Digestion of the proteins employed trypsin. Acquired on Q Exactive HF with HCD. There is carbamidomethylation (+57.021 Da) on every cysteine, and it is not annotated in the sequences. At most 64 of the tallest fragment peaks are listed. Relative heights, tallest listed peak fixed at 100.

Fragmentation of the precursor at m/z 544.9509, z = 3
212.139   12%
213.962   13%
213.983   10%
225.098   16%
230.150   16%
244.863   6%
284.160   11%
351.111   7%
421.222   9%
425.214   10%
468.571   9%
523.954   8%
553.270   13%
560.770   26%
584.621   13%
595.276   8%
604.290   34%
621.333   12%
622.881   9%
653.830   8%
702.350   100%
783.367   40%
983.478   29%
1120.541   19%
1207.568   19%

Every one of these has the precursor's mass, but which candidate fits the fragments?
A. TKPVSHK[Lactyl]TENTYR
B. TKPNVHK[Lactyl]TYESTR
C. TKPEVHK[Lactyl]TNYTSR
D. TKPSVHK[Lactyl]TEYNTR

Option: A; peptide: TKPVSHK[Lactyl]TENTYR. Matched b and y fragment ions: 10 for A, 3 for B, 3 for C and 8 for D.

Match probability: 90%
Interpreted peaks:
b2-H2O	212.139
internal SH	225.098
b2	230.150
internal PVS	284.160
y3-H2O	421.222
internal SHK[Lactyl]	425.214
y11+++	468.571
y4	553.270
y8++	560.770
y9-H2O++	595.276
y9++	604.290
internal PVSHK[Lactyl]	621.333
y10++	653.830
y11++	702.350
y6	783.367
y7	983.478
y8	1120.541
y9	1207.568